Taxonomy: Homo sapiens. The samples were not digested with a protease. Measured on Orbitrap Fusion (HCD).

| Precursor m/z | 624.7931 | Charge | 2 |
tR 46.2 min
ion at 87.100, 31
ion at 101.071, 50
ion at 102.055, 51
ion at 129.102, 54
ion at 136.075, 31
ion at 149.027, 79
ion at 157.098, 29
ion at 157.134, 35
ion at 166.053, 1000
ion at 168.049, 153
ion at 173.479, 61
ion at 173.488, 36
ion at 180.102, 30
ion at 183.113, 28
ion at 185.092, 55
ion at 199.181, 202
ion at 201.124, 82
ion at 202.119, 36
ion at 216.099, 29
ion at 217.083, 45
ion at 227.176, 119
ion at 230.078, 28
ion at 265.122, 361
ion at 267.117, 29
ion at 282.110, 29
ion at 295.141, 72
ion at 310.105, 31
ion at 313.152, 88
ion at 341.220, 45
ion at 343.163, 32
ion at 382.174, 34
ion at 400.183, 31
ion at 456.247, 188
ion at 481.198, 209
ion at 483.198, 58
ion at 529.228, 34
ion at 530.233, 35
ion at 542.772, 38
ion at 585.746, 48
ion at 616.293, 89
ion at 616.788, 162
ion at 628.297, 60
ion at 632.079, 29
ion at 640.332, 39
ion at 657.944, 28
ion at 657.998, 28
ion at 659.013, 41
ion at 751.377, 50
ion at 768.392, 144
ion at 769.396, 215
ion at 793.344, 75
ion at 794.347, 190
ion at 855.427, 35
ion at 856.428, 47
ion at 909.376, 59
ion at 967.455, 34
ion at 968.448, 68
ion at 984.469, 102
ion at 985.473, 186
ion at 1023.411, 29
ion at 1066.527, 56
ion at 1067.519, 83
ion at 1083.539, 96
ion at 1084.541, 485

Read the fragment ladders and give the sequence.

Precursor: m/z 624.7931; charge: 2+; neutral mass: 1247.572 Da.

Series: y; read from: C-terminus; start: water plus a proton (19.018):
y1 166.053: +147.035 = M(+15.99)
y2 265.122: +99.069 = V
y4 481.198: +216.076 = possibly C + L/I, or D + T, or E + S
y? 793.344: +312.146 = unidentified residues
How far from the last y ion to MH+? 455.23 = unidentified residues

b ions, from the N-terminus, starting at a proton (1.007):
b2 227.176: +226.169 = maybe L/I + L/I
b3 341.220: +114.044 = N
b4 456.247: +115.027 = D
b6 640.332: +184.085 = possibly P + S
b7 768.392: +128.060 = Q
b8 855.427: +87.035 = S
b9 984.469: +129.042 = E
b10 1083.539: +99.070 = V
Between the last b ion and the whole peptide (MH+ - H2O): 147.03 = M(+15.99)

These steps get as far as [226.169]ND[184.085]QSEVM[+15.9949], leaving the gaps open.

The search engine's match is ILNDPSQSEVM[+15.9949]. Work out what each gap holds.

226.169: IL, 226.168 by calculation
184.085: PS, 184.085 by calculation
The whole peptide comes to 1247.570 Da, against 1247.572 measured.

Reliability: secure
Fragment assignments:
y1: 166.053
y2: 265.122
y4: 481.198
a2: 199.181
b4: 456.247
b7: 768.392
b2: 227.176
b9: 984.469
b10: 1083.539
int PSQ: 313.152
y2-CH4SO: 201.124
y7: 793.344
int PSQ-H2O: 295.141
int PSQSEV: 628.297
int PS: 185.092
imm E: 102.055
imm Q: 101.071
b3: 341.220
int SE: 217.083
b6: 640.332
b8: 855.427
int PSQSE: 529.228
int LND: 343.163
int PSQS: 400.183
int SQ: 216.099
int PS-CO: 157.098
int ND: 230.078